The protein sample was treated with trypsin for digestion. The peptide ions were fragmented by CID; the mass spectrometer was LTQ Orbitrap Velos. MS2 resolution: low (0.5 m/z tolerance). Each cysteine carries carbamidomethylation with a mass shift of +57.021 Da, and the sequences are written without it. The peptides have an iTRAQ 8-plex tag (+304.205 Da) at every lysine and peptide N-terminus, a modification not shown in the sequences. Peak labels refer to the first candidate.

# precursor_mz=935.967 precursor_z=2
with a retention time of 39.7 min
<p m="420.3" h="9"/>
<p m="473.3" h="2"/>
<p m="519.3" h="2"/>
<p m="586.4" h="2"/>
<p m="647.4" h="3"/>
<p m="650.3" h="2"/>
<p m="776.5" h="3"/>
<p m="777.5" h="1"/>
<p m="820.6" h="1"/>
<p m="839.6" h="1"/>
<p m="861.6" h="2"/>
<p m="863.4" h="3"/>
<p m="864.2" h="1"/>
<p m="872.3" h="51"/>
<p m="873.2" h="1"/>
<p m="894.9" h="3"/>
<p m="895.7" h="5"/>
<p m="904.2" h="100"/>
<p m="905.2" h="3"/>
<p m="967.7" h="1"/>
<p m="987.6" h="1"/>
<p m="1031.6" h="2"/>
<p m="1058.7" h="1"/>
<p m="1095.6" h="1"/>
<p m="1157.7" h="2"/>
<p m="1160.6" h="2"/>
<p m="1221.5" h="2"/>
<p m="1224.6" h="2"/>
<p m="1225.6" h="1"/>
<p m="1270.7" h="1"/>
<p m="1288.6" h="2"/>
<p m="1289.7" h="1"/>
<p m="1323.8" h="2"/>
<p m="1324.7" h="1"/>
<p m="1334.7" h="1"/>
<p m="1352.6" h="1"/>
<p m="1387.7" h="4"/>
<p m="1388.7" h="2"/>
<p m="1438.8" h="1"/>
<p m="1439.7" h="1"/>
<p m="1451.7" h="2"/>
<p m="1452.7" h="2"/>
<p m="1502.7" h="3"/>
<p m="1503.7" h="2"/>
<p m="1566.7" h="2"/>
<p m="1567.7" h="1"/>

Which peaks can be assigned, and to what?
650.3 = y5, 1451.7 = y12, 420.3 = b1, 519.3 = b2, 647.4 = b3, 776.5 = b4, 1221.5 = b8, 777.5 = b4 isotope, 1452.7 = y12 isotope

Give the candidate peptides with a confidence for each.
DVQEQM(+15.99)AVLM(+15.99)QSR
Reliability: very high, 99%

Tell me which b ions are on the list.
b1, b2, b3, b4 and b8.

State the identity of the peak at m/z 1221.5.
m/z 1221.5 is due to b8, that is, the first 8 residues (DVQEQMAV), charge 1+.